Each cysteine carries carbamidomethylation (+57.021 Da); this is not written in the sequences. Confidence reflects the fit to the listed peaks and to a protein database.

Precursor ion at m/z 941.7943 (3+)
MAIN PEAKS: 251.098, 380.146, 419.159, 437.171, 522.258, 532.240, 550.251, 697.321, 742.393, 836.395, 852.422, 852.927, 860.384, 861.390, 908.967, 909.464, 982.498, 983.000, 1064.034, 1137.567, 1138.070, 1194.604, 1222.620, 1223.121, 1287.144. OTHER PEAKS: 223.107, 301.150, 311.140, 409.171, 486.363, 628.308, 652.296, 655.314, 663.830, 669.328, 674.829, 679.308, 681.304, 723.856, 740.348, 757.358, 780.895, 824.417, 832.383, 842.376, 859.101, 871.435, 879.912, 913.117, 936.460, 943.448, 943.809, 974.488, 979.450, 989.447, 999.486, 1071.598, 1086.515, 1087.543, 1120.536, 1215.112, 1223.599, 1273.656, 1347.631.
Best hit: SYEGLFYFLGSIVNFSQEPDVHFK
Probability correct: 0.99
Modified residues: none; Elemental formula: C135H187N29O38; Theoretical neutral mass: 2822.3592 Da; Error: +0.7 ppm; Backbone bonds with an ion: 14 of 23; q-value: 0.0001; Precursor neutral mass: 2822.361 Da; Residues the ladder does not order: S1-Y2, G10-I12, N14-F15, P19-K24
Matched peaks: 742.393 is y6, 871.435 is y7 +E, 999.486 is y8 +Q, 1086.515 is y9 +S, 1347.631 is y11 +NF, 723.856 is y12(2+) +V, 852.422 is y15(2+) +GSI, 908.967 is y16(2+) +L, 982.498 is y17(2+) +F, 1064.034 is y18(2+) +Y, 1137.567 is y19(2+) +F, 1222.620 is y21(2+) +GL, 1287.144 is y22(2+) +E, 380.146 is b3 +SYE, 437.171 is b4 +G, 550.251 is b5 +L, 697.321 is b6 +F, 860.384 is b7 +Y, 1120.536 is b9 +FL, 628.308 is y5-NH3, 419.159 is b4-H2O, 532.240 is b5-H2O, 679.308 is b6-H2O, 842.376 is b7-H2O, 989.447 is b8-H2O, 223.107 is a2, 409.171 is a4, 522.258 is a5, 669.328 is a6, 832.383 is a7, 311.140 is int. FY, 852.927 is y15(2+) 13C, 861.390 is b7 13C, 909.464 is y16(2+) 13C, 983.000 is y17(2+) 13C, 1138.070 is y19(2+) 13C, 1223.121 is y21(2+) 13C

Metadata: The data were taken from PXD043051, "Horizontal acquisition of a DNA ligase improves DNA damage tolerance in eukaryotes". The sample material stems from Adineta vaga. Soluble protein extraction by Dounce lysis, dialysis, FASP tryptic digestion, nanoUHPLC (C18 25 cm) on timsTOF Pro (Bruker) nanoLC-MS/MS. Sample details: material: whole animal soluble protein extract. Protease used: trypsin. Note that the instrument was timsTOF Pro.